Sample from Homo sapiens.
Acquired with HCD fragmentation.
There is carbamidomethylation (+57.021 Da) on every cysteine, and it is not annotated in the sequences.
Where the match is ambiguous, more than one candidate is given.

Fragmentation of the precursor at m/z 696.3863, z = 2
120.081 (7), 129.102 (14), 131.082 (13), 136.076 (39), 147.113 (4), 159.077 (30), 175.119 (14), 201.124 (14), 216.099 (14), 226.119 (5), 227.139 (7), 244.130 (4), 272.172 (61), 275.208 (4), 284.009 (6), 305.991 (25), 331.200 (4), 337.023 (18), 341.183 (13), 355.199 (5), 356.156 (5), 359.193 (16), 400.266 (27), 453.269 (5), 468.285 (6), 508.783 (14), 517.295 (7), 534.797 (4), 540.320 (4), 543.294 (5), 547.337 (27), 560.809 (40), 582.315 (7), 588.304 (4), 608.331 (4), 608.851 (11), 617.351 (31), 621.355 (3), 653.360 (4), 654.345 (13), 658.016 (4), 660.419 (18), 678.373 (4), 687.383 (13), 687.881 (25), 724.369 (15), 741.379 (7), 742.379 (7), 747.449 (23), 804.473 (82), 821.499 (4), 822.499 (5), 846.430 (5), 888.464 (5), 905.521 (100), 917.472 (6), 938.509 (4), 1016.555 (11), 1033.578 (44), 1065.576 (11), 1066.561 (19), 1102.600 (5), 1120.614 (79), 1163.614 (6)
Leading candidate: SALSQTGSLFKPR
Conf.: 0.99
Competing matches: none found
Monoisotopic mass: 1390.7569 Da; Precursor error: +0.9 ppm; Explained intensity: 71%; Cleavages seen: 10 of 12; From protein: Small ribosomal subunit protein mS29 (DAP3, P51398); Position in protein: 308-320; Protein's organism: Homo sapiens; Residues whose order the peaks leave open: S1-A2, L3-S4
Ions assigned: y1 175.12, y2 272.17, y3 400.27, y4 547.34, y5 660.42, y6 747.45, y7 804.47, y8 905.52, y8++ 453.27, y9 1033.58, y9++ 517.30, y11++ 617.35, b2 159.08, b4 359.19, b6 588.30, b11 1120.61, b11++ 560.81, y9-NH3 1016.56, y9-NH3++ 508.78, b4-H2O 341.18, b11-H2O 1102.60, a2 131.08, a4 331.20, precursor-H2O++ 687.38, precursor-NH3++ 687.88, internal LS 201.12, internal SQ 216.10, imm. F 120.08